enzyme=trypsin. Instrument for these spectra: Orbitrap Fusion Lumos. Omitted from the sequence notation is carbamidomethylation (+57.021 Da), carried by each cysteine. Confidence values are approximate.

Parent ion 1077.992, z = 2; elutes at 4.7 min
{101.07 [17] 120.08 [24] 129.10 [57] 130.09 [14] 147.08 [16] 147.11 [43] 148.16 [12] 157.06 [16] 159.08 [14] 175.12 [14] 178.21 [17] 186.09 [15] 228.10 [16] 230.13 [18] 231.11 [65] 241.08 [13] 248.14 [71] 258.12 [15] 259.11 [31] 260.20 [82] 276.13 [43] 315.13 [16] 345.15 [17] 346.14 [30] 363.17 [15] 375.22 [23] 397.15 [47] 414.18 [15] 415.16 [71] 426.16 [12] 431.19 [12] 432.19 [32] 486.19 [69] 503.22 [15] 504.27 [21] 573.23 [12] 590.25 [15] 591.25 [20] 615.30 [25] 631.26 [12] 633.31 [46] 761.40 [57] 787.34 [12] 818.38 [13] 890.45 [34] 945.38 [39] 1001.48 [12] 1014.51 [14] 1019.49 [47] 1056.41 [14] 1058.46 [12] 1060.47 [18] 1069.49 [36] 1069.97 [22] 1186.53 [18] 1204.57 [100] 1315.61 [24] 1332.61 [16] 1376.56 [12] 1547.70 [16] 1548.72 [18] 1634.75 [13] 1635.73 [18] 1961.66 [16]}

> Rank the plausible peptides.
QFSSASSQQGQEEKEEDLK
Confidence in the match: 99%

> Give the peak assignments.
101.07: a1; 120.08: Imm-F; 129.10: y1-H2O; 130.09: y1-NH3; 147.11: y1; 159.08: int(SA); 186.09: int(QG); 248.14: a2; 258.12: b2-H2O; 259.11: b2-NH3; 260.20: y2; 276.13: b2; 315.13: int(GQE); 345.15: b3-H2O; 346.14: b3-NH3; 363.17: b3; 375.22: y3; 431.19: int(SSQQ); 432.19: b4-H2O; 503.22: b5-H2O; 504.27: y4; 590.25: b6-H2O; 591.25: b6-NH3; 615.30: y5-H2O; 633.31: y5; 761.40: y6; 890.45: y7; 1001.48: y8-H2O; 1019.49: y8; 1069.49: prec-NH3++; 1204.57: y10; 1315.61: y11-NH3; 1332.61: y11; 1376.56: b13-H2O; 1547.70: y13; 1634.75: y14

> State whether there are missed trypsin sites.
1, located after K14.

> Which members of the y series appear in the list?
y1, y2, y3, y4, y5, y6, y7, y8, y10, y11, y13 and y14.

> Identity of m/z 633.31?
Peak m/z 633.31 -> y5: the last 5 residues (EEDLK), charge 1+.